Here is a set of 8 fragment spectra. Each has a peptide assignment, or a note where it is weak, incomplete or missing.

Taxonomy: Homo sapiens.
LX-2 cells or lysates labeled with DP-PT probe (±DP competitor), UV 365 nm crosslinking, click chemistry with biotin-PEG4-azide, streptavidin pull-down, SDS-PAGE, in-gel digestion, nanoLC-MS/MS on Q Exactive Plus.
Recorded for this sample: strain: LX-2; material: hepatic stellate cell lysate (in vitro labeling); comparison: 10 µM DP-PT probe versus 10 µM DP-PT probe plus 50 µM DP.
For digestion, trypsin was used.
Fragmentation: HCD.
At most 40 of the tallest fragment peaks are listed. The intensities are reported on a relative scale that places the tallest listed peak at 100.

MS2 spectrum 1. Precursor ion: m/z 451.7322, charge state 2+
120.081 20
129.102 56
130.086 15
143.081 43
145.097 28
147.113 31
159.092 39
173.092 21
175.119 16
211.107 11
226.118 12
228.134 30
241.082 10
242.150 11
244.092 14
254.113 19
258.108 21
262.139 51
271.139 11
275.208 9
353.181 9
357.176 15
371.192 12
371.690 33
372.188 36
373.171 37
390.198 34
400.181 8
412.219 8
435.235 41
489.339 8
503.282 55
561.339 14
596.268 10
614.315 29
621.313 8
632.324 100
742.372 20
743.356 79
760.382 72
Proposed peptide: (carb)-VQELQDK [good]
Peak identities:
120.081 20 none
129.102 56 y1-18
130.086 15 y1-17
143.081 43 b1
145.097 28 none
147.113 31 y1
159.092 39 none
173.092 21 none
175.119 16 none
211.107 11 none
226.118 12 none
228.134 30 none
241.082 10 none
242.150 11 int(LQ)
244.092 14 int(QD)
254.113 19 b2-17
258.108 21 int(QE)
262.139 51 y2
271.139 11 b2
275.208 9 none
353.181 9 int(QEL-18)
357.176 15 int(LQD)
371.192 12 int(QEL)
371.690 33 y6-18(2+)
372.188 36 a3
373.171 37 y3-17
390.198 34 y3
400.181 8 b3
412.219 8 none
435.235 41 none
489.339 8 none
503.282 55 y4
561.339 14 none
596.268 10 none
614.315 29 y5-18
621.313 8 none
632.324 100 y5
742.372 20 y6-18
743.356 79 y6-17
760.382 72 y6

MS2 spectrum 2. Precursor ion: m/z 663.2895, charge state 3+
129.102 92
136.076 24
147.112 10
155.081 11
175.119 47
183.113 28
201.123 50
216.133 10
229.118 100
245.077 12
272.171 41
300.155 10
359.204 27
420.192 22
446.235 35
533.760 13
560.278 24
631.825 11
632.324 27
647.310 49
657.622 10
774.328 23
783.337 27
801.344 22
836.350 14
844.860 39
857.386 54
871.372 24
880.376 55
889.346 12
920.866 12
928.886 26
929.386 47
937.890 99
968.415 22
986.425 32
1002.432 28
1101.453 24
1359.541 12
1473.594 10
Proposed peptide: IDASKNEEDEGH(ox)SNSSPR [fair]
Peak identities:
129.102 92 none
136.076 24 none
147.112 10 none
155.081 11 none
175.119 47 y1
183.113 28 none
201.123 50 a2
216.133 10 int(SK)
229.118 100 b2
245.077 12 int(ED)
272.171 41 y2
300.155 10 b3
359.204 27 y3
420.192 22 y8-18(2+)
446.235 35 y4
533.760 13 none
560.278 24 y5
631.825 11 none
632.324 27 none
647.310 49 y6
657.622 10 none
774.328 23 none
783.337 27 y7-17
801.344 22 y14(2+)
836.350 14 y15-17(2+)
844.860 39 y15(2+)
857.386 54 y8
871.372 24 y16-18(2+)
880.376 55 y16(2+)
889.346 12 none
920.866 12 none
928.886 26 y17-18(2+)
929.386 47 y17-18(2+) isotope
937.890 99 y17(2+)
968.415 22 y9-18
986.425 32 y9
1002.432 28 b9
1101.453 24 y10
1359.541 12 y12
1473.594 10 y13

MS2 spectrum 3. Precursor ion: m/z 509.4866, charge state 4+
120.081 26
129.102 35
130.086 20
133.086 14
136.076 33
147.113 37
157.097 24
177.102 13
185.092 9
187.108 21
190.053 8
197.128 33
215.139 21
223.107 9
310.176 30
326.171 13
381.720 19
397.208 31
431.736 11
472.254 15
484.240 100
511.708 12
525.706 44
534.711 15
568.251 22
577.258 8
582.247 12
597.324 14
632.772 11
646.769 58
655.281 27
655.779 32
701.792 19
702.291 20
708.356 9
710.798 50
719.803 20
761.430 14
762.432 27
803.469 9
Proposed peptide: ELTTEIDNNIEQISSYK + a potassium ion in place of a proton (+37.956 Da) (site open) [tentative]
Peak identities:
120.081 26 none
129.102 35 y1-18
130.086 20 y1-17
133.086 14 none
136.076 33 immonium Y
147.113 37 y1
157.097 24 none
177.102 13 none
185.092 9 none
187.108 21 none
190.053 8 none
197.128 33 none
215.139 21 a2
223.107 9 none
310.176 30 y2
326.171 13 b3-18
381.720 19 none
397.208 31 y3
431.736 11 none
472.254 15 none
484.240 100 y4
511.708 12 none
525.706 44 none
534.711 15 none
568.251 22 none
577.258 8 none
582.247 12 none
597.324 14 y5
632.772 11 none
646.769 58 none
655.281 27 none
655.779 32 none
701.792 19 none
702.291 20 none
708.356 9 y6-17
710.798 50 none
719.803 20 none
761.430 14 none
762.432 27 none
803.469 9 none

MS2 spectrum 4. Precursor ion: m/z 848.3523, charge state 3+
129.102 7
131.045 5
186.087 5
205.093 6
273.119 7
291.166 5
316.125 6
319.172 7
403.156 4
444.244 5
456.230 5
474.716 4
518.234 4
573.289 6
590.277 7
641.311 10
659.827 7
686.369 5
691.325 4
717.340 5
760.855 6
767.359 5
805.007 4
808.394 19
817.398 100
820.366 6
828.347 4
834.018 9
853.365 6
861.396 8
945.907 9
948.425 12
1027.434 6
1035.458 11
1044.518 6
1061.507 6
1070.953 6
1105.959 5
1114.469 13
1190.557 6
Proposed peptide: (carb)-SGQSSYGQHSSGSSQSSGYGQHGSR [good]
Peak identities:
129.102 7 none
131.045 5 b1
186.087 5 none
205.093 6 none
273.119 7 int(GQS)
291.166 5 none
316.125 6 b3
319.172 7 y3
403.156 4 b4
444.244 5 none
456.230 5 y4
474.716 4 y9(2+)
518.234 4 y10(2+)
573.289 6 none
590.277 7 none
641.311 10 y6
659.827 7 none
686.369 5 none
691.325 4 none
717.340 5 none
760.855 6 none
767.359 5 none
805.007 4 y24(3+)
808.394 19 none
817.398 100 none
820.366 6 none
828.347 4 none
834.018 9 none
853.365 6 y17(2+)
861.396 8 y8
945.907 9 y19(2+)
948.425 12 y9
1027.434 6 y20(2+)
1035.458 11 y10
1044.518 6 none
1061.507 6 none
1070.953 6 y21(2+)
1105.959 5 y22-17(2+)
1114.469 13 y22(2+)
1190.557 6 none

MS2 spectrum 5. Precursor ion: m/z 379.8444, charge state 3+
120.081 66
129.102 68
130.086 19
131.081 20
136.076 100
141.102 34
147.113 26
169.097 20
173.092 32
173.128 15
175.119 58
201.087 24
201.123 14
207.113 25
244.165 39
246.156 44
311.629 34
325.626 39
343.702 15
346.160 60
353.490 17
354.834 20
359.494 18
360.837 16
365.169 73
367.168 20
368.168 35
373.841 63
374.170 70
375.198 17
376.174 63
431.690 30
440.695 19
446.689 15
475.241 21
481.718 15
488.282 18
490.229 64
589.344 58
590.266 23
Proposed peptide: GTVEPQLEAR and a calcium ion in place of two protons (+37.947 Da), position not fixed by the fragments [good]
Peak identities:
120.081 66 none
129.102 68 none
130.086 19 none
131.081 20 a2
136.076 100 none
141.102 34 none
147.113 26 none
169.097 20 none
173.092 32 none
173.128 15 none
175.119 58 y1
201.087 24 none
201.123 14 none
207.113 25 none
244.165 39 none
246.156 44 y2
311.629 34 none
325.626 39 none
343.702 15 none
346.160 60 none
353.490 17 none
354.834 20 none
359.494 18 none
360.837 16 y9(3+)
365.169 73 none
367.168 20 none
368.168 35 none
373.841 63 precursor-18(3+)
374.170 70 precursor-17(3+)
375.198 17 y3
376.174 63 none
431.690 30 y7-18(2+)
440.695 19 y7(2+)
446.689 15 none
475.241 21 none
481.718 15 y8-17(2+)
488.282 18 y4
490.229 64 y8(2+)
589.344 58 none
590.266 23 none

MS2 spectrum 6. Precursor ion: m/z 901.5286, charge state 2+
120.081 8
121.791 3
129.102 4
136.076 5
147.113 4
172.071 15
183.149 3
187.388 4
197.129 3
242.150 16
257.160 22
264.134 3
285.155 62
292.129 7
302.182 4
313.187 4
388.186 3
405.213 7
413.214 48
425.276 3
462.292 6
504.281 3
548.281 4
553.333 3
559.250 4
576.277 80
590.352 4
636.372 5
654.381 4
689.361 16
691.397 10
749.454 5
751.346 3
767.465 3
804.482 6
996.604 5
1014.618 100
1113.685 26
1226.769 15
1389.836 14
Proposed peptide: (carb)-GALQYLVPILTQTLTK [good]
Peak identities:
120.081 8 none
121.791 3 none
129.102 4 y1-18
136.076 5 immonium Y
147.113 4 y1
172.071 15 b2
183.149 3 none
187.388 4 none
197.129 3 int(VP)
242.150 16 int(LQ)
257.160 22 a3
264.134 3 int(QY-28)
285.155 62 b3
292.129 7 int(QY)
302.182 4 none
313.187 4 int(ALQ)
388.186 3 none
405.213 7 int(LQY)
413.214 48 b4
425.276 3 int(PILT)
462.292 6 y4
504.281 3 int(QYLV)
548.281 4 a5
553.333 3 int(PILTQ)
559.250 4 b5-17
576.277 80 b5
590.352 4 y5
636.372 5 none
654.381 4 int(PILTQT)
689.361 16 b6
691.397 10 y6
749.454 5 none
751.346 3 none
767.465 3 none
804.482 6 y7
996.604 5 y9-18
1014.618 100 y9
1113.685 26 y10
1226.769 15 y11
1389.836 14 y12

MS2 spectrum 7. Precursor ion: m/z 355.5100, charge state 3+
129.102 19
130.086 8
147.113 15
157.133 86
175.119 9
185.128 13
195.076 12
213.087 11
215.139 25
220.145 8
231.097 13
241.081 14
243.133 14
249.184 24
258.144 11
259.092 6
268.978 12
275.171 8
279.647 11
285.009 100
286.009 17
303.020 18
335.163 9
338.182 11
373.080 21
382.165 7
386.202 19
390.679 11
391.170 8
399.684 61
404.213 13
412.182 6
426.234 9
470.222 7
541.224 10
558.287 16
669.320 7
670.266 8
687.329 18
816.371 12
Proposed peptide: EELSEVETK picked at isotope +1 [tentative]; or EIPFSSEQK [speculative]
Peak identities under the best match:
129.102 19 y1-18
130.086 8 y1-17
147.113 15 y1
157.133 86 none
175.119 9 none
185.128 13 none
195.076 12 none
213.087 11 none
215.139 25 none
220.145 8 none
231.097 13 a2
241.081 14 b2-18
243.133 14 none
249.184 24 none
258.144 11 none
259.092 6 b2
268.978 12 none
275.171 8 none
279.647 11 none
285.009 100 none
286.009 17 none
303.020 18 none
335.163 9 none
338.182 11 none
373.080 21 none
382.165 7 none
386.202 19 none
390.679 11 none
391.170 8 none
399.684 61 none
404.213 13 none
412.182 6 none
426.234 9 none
470.222 7 none
541.224 10 none
558.287 16 none
669.320 7 b6-18
670.266 8 none
687.329 18 b6
816.371 12 b7

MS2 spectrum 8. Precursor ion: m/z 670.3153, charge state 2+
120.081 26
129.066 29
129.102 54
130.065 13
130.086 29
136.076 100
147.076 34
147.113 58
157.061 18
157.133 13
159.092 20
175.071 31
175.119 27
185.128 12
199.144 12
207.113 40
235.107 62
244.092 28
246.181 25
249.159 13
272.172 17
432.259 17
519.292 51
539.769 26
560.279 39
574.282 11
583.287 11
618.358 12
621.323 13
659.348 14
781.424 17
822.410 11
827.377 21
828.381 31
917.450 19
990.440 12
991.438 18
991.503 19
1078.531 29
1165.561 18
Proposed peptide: SSSSGH(ox)YVSWVK [fair]
Peak identities:
120.081 26 none
129.066 29 none
129.102 54 y1-18
130.065 13 none
130.086 29 y1-17
136.076 100 immonium Y
147.076 34 a2
147.113 58 y1
157.061 18 b2-18
157.133 13 none
159.092 20 immonium W
175.071 31 b2
175.119 27 none
185.128 12 none
199.144 12 none
207.113 40 none
235.107 62 none
244.092 28 b3-18
246.181 25 y2
249.159 13 none
272.172 17 none
432.259 17 y3
519.292 51 y4
539.769 26 y9(2+)
560.279 39 none
574.282 11 y10-18(2+)
583.287 11 y10(2+)
618.358 12 y5
621.323 13 none
659.348 14 none
781.424 17 y6
822.410 11 none
827.377 21 none
828.381 31 none
917.450 19 y7-17
990.440 12 none
991.438 18 none
991.503 19 y8
1078.531 29 y9
1165.561 18 y10